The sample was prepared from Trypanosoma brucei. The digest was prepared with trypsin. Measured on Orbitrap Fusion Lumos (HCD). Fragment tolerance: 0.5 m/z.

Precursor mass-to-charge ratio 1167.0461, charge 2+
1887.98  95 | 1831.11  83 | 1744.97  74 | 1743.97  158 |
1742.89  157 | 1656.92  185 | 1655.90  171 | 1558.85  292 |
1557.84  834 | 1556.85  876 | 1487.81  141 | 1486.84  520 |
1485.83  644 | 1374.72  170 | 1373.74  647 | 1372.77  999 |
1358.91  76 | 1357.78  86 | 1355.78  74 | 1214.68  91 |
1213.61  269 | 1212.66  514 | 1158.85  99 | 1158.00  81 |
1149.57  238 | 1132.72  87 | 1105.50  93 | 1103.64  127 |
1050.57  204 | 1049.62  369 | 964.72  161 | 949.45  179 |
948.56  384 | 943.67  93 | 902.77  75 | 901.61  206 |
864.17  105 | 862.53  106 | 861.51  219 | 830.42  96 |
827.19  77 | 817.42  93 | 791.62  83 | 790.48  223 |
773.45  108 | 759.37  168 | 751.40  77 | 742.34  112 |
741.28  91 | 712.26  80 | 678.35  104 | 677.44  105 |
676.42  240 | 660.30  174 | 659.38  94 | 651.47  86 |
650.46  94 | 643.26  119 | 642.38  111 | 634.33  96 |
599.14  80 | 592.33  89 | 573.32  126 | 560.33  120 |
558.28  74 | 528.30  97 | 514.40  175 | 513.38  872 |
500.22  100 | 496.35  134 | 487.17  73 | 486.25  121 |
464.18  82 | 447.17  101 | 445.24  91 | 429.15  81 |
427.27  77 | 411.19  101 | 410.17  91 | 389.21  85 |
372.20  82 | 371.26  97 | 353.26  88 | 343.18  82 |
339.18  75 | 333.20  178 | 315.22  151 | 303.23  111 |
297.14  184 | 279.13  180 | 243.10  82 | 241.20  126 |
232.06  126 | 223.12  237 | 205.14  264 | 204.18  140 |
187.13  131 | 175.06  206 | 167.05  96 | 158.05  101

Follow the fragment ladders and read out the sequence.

Converting the precursor at m/z 1167.0461 (2+) to neutral mass gives 2332.078 Da.

For the y series, read from the C-terminus and start from water plus a proton (19.018):
y1 175.06: +156.04 = R
y2 303.23: +128.17 = K/Q
y4 513.38: +210.15 = a gap, perhaps L/I + P
y5 676.42: +163.04 = Y
y6 790.48: +114.06 = N
y7 861.51: +71.03 = A
y8 948.56: +87.05 = S
y9 1049.62: +101.06 = T
y10 1212.66: +163.04 = Y
y11 1372.77: +160.11 = C(+57.02)
y12 1485.83: +113.06 = L/I
y13 1556.85: +71.02 = A
y14 1655.90: +99.05 = V
y15 1742.89: +86.99 = S
What remains between the final y ion and the whole peptide (MH+)? 590.19 = a gap, left open

b series read N-terminus first; origin at a proton (1.007):
b2 232.06: +231.05 = a gap, perhaps A + C(+57.02)
b3 333.20: +101.14 = T
b 447.17: +113.97 = maybe N, or G + G
b 678.35: +231.18 = a gap, perhaps A + C(+57.02)

b 447.17 plus y 1742.89 differs from the neutral mass plus two protons by 144.03 = a gap, perhaps G + S

The steps fix [231.05]T[113.97][144.03]SVALC[Carbamidomethyl]YTSANY[210.15](K/Q)R, where a mass stands for residues that they leave open. Read L as L or I.

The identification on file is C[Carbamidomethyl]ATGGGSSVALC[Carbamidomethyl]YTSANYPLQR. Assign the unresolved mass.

Gap 231.05 -> C[Carbamidomethyl]A (231.068)
Gap 113.97 -> GG (114.043)
Gap 144.03 -> GS (144.053)
Gap 210.15 -> PL (210.137)
Total: 2332.058 Da calculated, 2332.078 Da from the precursor.

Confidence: near certain, 99%
Assignments:
m/z 175.06: y1 +R
m/z 303.23: y2 +Q
m/z 513.38: y4 +PL
m/z 676.42: y5 +Y
m/z 790.48: y6 +N
m/z 861.51: y7 +A
m/z 948.56: y8 +S
m/z 1049.62: y9 +T
m/z 1212.66: y10 +Y
m/z 1372.77: y11 +C[Carbamidomethyl]
m/z 1485.83: y12 +L
m/z 1556.85: y13 +A
m/z 1655.90: y14 +V
m/z 1742.89: y15 +S
m/z 232.06: b2 +C[Carbamidomethyl]A
m/z 333.20: b3 +T
m/z 447.17: b5 +GG
m/z 678.35: b8 +GSS
m/z 496.35: y4-NH3
m/z 659.38: y5-NH3
m/z 773.45: y6-NH3
m/z 1355.78: y11-NH3
m/z 315.22: b3-H2O
m/z 429.15: b5-H2O
m/z 486.25: b6-H2O
m/z 573.32: b7-H2O
m/z 660.30: b8-H2O
m/z 759.37: b9-H2O
m/z 830.42: b10-H2O
m/z 204.18: a2
m/z 1158.00: parent-H2O++
m/z 514.40: y4 M+1
m/z 677.44: y5 M+1
m/z 791.62: y6 M+1
m/z 862.53: y7 M+1
m/z 949.45: y8 M+1
m/z 1050.57: y9 M+1
m/z 1213.61: y10 M+1
m/z 1373.74: y11 M+1
m/z 1486.84: y12 M+1
m/z 1557.84: y13 M+1
m/z 1656.92: y14 M+1
m/z 1743.97: y15 M+1